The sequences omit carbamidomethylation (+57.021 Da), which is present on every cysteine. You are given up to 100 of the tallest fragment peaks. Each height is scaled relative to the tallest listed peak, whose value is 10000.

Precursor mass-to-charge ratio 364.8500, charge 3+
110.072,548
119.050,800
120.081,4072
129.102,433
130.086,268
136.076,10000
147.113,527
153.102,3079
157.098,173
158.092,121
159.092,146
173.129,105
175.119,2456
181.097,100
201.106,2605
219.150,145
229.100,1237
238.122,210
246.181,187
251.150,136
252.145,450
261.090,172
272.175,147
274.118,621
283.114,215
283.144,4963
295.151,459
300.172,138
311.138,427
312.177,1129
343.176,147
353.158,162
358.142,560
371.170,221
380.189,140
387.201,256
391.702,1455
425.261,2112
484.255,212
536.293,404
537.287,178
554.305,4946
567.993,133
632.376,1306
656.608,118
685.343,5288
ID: YFPMELHR
Estimated confidence: 0.90
Close rivals: none
Chemical formula: C51H73N13O12S
Source protein: Heme oxygenase 2 (HMOX2, P30519)
Organism: Homo sapiens
Observed mass: 1091.528 Da
Residues the ladder does not order: Y1-F2
What each peak is:
110.072	H immonium
120.081	F immonium
136.076	Y immonium
158.092	y1-NH3
175.119	y1
201.106	int PM-CO
229.100	int PM
251.150	int LH
261.090	int ME
283.144	a2
295.151	y2-NH3
311.138	b2
312.177	y2
343.176	y5²⁺
358.142	int PME
391.702	y6²⁺
425.261	y3
536.293	y4-H2O
554.305	y4
685.343	y5

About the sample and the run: The biological source of the sample is Homo sapiens. Dissociation method: HCD.